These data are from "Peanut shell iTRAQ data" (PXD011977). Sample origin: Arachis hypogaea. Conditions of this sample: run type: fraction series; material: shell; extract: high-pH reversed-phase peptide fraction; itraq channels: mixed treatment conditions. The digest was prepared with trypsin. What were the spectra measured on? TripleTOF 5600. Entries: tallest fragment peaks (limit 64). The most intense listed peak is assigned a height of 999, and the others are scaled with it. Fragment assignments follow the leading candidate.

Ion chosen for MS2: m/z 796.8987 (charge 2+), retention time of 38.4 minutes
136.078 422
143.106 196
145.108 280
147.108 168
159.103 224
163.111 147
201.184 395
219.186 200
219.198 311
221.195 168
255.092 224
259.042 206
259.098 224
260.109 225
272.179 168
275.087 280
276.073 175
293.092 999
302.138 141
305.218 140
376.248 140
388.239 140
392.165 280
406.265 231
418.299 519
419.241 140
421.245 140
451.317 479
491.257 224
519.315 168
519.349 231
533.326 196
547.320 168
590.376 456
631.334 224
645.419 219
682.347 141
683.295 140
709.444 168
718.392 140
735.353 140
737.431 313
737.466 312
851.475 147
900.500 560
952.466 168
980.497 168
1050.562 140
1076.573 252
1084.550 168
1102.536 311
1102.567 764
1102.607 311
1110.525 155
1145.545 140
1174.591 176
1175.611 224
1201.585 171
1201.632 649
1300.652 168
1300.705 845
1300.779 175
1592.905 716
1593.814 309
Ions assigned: {"imm(Y)": 136.08, "y2": 293.09, "y3": 392.17, "b1": 406.27, "b2": 519.35, "b3": 590.38, "b5": 900.50, "b7-H2O": 1084.55, "b7": 1102.57, "b8": 1201.63, "b9": 1300.71}
Likeliest peptide: [+304.2054]-TIAFYSDVVC[+57.0215]N 0.99
Modifications: an iTRAQ 8-plex tag on the N-terminus and carbamidomethylation on C10 | Elemental formula: C64[13C]7H109N16[15N]O22S | Precursor error: -1.9 ppm | Explained intensity: 32% | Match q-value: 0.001 | Measured neutral mass: 1591.783 Da